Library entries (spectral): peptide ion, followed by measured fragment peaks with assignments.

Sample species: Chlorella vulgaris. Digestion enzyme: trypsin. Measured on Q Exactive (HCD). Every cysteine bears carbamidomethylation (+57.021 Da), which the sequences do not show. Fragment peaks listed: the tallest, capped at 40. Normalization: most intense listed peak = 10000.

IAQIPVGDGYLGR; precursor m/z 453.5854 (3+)
101.071 4407 = Q immonium
102.055 1246
110.072 1414
112.051 1238
120.081 5649
129.102 4297
130.086 1437
136.076 8467 = Y immonium
143.118 1348
147.113 1840
157.133 2058 = a2
158.092 1648 = y1-NH3
169.133 3379 = internal-PV-CO
175.119 4236 = y1
183.149 1558 = internal-IP-CO
184.073 2766
185.128 2430 = b2
189.112 1580
197.128 2524 = internal-PV
200.103 2510 = internal-AQ
211.145 1263 = internal-IP
214.154 1322
232.140 3176 = y2
244.166 1377
251.067 2729
273.133 2703
313.186 10000 = b3
345.224 6357 = y3
347.135 1299
369.176 1320 = internal-PVGD
410.239 2131 = internal-AQIP
419.238 1307
426.270 3655 = b4
508.286 1438 = y4
523.321 1335 = b5
565.308 7148 = y5
680.331 1783 = y6
719.347 1205 = y7-H2O
737.357 8569 = y7
836.422 1565 = y8
ID confidence: confident

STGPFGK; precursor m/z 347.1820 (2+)
116.071 10000
120.081 3396 = F immonium
127.087 2915 = internal-GP-CO
129.102 3752 = y1-H2O
130.086 1719 = y1-NH3
131.082 555 = internal-TG-CO
136.076 1447
141.066 561 = internal-TG-H2O
143.082 5400
143.118 2017
147.113 2426 = y1
155.082 3489 = internal-GP
159.077 811 = internal-TG
161.092 5967 = a2
169.061 419
171.076 1945 = b2-H2O
175.119 470
186.124 1283 = y2-H2O
187.109 381 = y2-NH3
189.087 2213 = b2
204.134 6069 = y2
217.133 1227 = internal-PF-CO
224.631 1447 = y4²⁺
228.098 801 = b3-H2O
245.129 453 = internal-PF
246.181 718
251.103 1000
274.155 479
279.098 737
284.139 837
302.150 1173 = internal-GPF
338.179 480 = p-H2O²⁺
351.203 2365 = y3
359.171 985 = internal-GPFG
448.256 3701 = y4
487.267 1074
505.277 8496 = y5
524.273 807
606.325 1379 = y6
616.311 508
ID confidence: confident

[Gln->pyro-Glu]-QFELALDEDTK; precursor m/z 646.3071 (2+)
102.055 4895 = E immonium
120.081 8037 = F immonium
129.102 2546 = y1-H2O
130.086 1459 = y1-NH3
136.076 6299
147.113 2808 = y1
175.119 3052
184.073 7646
185.092 1742
201.123 2275
229.117 2017
231.113 4397 = a2
237.123 3037
248.160 3267 = y2
251.068 4893
259.108 3574 = b2
265.117 1506
284.088 1674
302.097 2793
369.179 1637
388.150 4575 = b3
483.756 2742
492.233 1498 = y4
501.234 2554 = b4
501.314 1952
532.283 10000
556.227 1758
564.244 2218
565.222 2996
607.258 3218 = y5
611.374 1591
616.344 1901
637.259 4619
638.251 2294
720.343 4045 = y6
763.413 4138
791.377 5361 = y7
869.457 3088
876.499 2490
966.504 5469
ID confidence: confident

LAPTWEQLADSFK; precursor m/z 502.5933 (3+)
101.072 1364 = Q immonium
102.055 1332 = E immonium
120.081 2751 = F immonium
129.102 1986 = y1-H2O
130.065 2032
130.086 1077 = y1-NH3
133.086 773
136.062 749
136.075 800
147.113 2275 = y1
157.134 2302 = a2
159.092 2120 = W immonium
170.118 732
171.113 1384
181.097 709
184.073 10000
185.128 1693 = b2
199.108 1207
233.058 747
251.068 4536
294.181 1294 = y2
381.214 1661 = y3
441.184 936
441.520 1381
447.190 2964
447.524 3152
449.182 2581
496.242 1714 = y4
514.227 781 = internal-PTWE
515.248 651
531.249 652
548.236 703
567.278 3359 = y5
590.767 1283
623.283 675
642.286 860 = internal-PTWEQ
680.360 1498 = y6
791.392 933 = y7-NH3
808.406 885
819.393 3152
ID confidence: confident